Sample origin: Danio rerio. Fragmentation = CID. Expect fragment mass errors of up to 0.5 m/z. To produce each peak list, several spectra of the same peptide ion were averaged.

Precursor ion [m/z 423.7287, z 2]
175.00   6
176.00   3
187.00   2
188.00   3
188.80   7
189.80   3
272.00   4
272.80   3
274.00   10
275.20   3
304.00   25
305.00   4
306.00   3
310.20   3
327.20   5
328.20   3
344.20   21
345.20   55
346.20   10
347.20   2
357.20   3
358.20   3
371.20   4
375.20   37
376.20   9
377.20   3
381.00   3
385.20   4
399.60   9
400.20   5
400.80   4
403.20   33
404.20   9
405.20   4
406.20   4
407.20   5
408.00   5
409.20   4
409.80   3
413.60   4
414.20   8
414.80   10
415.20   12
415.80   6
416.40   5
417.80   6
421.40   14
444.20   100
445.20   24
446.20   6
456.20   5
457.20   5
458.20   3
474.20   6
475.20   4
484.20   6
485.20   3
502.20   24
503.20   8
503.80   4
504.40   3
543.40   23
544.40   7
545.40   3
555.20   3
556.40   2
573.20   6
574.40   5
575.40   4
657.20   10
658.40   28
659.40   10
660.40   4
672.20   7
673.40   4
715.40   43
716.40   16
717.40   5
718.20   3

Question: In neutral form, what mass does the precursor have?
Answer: By the relation M = (m/z − 1.00728) × 2, M is 845.443 Da.

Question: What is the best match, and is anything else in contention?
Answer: MGDVVAVR (confidence 0.99)

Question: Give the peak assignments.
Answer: 175.00 is y(1) | 274.00 is y(2) | 345.20 is y(3) | 444.20 is y(4) | 543.40 is y(5) | 658.40 is y(6) | 715.40 is y(7) | 304.00 is b(3) | 403.20 is b(4) | 502.20 is b(5) | 573.20 is b(6) | 385.20 is b(4)-H2O | 484.20 is b(5)-H2O | 555.20 is b(6)-H2O | 414.80 is precursor-H2O^2 | 404.20 is b(4) iso1 | 445.20 is y(4) iso1 | 503.20 is b(5) iso1 | 544.40 is y(5) iso1 | 659.40 is y(6) iso1 | 716.40 is y(7) iso1